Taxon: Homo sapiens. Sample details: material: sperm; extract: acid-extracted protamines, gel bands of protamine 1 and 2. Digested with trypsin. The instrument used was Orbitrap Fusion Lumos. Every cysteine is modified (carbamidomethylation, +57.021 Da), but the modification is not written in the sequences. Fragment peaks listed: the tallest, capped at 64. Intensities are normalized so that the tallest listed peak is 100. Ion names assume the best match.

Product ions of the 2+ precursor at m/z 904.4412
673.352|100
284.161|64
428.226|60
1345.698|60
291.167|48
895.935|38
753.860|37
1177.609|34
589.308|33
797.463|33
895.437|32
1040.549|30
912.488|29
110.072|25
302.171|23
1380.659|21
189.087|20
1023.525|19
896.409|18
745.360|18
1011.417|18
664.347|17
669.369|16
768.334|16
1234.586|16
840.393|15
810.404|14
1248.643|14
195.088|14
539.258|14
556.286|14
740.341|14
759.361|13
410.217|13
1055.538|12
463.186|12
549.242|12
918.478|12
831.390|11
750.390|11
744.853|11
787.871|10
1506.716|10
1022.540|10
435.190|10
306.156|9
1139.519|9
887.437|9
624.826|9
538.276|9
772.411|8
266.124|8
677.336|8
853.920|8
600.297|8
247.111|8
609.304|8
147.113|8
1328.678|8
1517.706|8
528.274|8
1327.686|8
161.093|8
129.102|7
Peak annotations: none made
Sequence: no confident match
Neutral mass: 1806.868 Da